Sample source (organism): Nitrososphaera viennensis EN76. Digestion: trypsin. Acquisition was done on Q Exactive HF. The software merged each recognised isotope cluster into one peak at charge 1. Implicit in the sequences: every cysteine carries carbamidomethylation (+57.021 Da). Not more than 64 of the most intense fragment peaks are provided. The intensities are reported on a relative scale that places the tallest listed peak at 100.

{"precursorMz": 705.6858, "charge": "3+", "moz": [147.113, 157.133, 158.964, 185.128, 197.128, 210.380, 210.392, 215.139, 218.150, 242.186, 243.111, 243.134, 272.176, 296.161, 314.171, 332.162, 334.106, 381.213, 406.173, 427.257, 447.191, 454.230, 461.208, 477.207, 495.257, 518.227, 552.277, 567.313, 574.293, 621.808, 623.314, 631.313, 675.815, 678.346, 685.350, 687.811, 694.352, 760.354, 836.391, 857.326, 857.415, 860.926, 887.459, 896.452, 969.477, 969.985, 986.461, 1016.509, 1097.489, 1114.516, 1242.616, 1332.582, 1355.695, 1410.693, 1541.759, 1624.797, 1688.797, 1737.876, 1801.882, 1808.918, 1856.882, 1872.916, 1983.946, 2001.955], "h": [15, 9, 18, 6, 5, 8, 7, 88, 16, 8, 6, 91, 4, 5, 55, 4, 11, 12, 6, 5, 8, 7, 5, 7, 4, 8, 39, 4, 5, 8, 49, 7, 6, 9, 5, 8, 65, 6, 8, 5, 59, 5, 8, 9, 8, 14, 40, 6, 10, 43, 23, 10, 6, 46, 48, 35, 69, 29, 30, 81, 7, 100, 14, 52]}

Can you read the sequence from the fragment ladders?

In neutral form, the 3+ precursor at m/z 705.6858 has a mass of 2114.036 Da.

For the y series, read from the C-terminus and start from water plus a proton (19.018):
y1 147.113: +128.095 = K
y2 218.150: +71.037 = A
y3 381.213: +163.063 = Y
y4 495.257: +114.044 = N
y5 552.277: +57.020 = G
y6 623.314: +71.037 = A
y7 694.352: +71.038 = A
y8 857.415: +163.063 = Y
y9 986.461: +129.046 = E
y10 1114.516: +128.055 = Q
y11 1242.616: +128.100 = K
y12 1355.695: +113.079 = L/I
y(n) 1541.759: +186.064 = possibly W, or A + D, or E + G
y(n) 1688.797: +147.038 = M(+15.99)
y(n) 1801.882: +113.085 = L/I
y(n) 1872.916: +71.034 = A
y(n) 2001.955: +129.039 = E
Taking the last y ion from MH+ leaves 113.09 = L/I

Take a proton (1.007) as the start and read the b series from the N-terminus:
b2 243.134: +242.127 = possibly E + L/I, or K + N
b3 314.171: +71.037 = A
b4 427.257: +113.086 = L/I
b5 574.293: +147.036 = M(+15.99)
b6 631.313: +57.020 = G
b7 760.354: +129.041 = E

This spectrum was matched to IEALM(+15.99)GELKQEYAAGNYAK, which has a computed mass of 2114.035 Da. The steps do not tell L from I, so the letters chosen there are not shown by the ladders.

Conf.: very strong
Peaks accounted for: 147.113 -> y1, 157.133 -> int AL-CO, 185.128 -> int AL, 215.139 -> a2, 218.150 -> y2, 242.186 -> int LK, 243.111 -> int AGN, 243.134 -> b2, 296.161 -> b3-H2O, 314.171 -> b3, 332.162 -> int ALM(+15.99), 334.106 -> int M(+15.99)GE, 381.213 -> y3, 406.173 -> int AGNY, 427.257 -> b4, 447.191 -> int LM(+15.99)GE, 461.208 -> int EALM(+15.99), 495.257 -> y4, 552.277 -> y5, 567.313 -> b6-CH4SO, 574.293 -> b5, 621.808 -> y11 2+, 623.314 -> y6, 631.313 -> b6, 678.346 -> y12 2+, 694.352 -> y7, 760.354 -> b7, 836.391 -> y15-NH3 2+, 857.415 -> y8, 986.461 -> y9, 1097.489 -> y10-NH3, 1114.516 -> y10, 1242.616 -> y11, 1355.695 -> y12, 1541.759 -> y14, 1624.797 -> y15-CH4SO, 1688.797 -> y15, 1737.876 -> y16-CH4SO, 1801.882 -> y16, 1808.918 -> y17-CH4SO, 1872.916 -> y17, 1983.946 -> y18-H2O, 2001.955 -> y18